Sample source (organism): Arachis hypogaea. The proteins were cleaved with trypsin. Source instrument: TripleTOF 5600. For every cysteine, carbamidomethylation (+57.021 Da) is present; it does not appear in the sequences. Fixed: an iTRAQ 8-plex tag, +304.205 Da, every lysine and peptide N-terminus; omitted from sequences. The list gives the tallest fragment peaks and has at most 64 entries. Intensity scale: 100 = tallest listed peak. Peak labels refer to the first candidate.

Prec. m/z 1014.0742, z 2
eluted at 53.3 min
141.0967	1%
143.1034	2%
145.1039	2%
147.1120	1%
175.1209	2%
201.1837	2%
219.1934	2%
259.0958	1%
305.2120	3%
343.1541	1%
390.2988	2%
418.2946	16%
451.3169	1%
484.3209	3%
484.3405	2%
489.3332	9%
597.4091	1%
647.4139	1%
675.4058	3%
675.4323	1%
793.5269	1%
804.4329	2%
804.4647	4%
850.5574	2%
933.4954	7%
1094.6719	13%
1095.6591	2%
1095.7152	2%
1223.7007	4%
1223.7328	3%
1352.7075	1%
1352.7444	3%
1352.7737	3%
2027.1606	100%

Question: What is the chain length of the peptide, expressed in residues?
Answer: Peptide length = 15 residues.

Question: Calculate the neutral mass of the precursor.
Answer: Multiplying (m/z − 1.00728) by 2 gives a neutral mass of 2026.134 Da.

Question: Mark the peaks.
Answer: 175.1209 y1, 305.2120 whole tag, 390.2988 a1, 418.2946 b1, 484.3209 y4, 489.3332 b2, 597.4091 y5, 647.4139 a3, 675.4058 b3, 793.5269 y7, 804.4647 b4, 850.5574 y8, 933.4954 b5, 1094.6719 y10, 1095.6591 y10+i, 1223.7007 y11, 1352.7444 y12, 2027.1606 parent

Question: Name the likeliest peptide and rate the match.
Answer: IAWEEPFGPVLPVIR
Confidence in the match: very high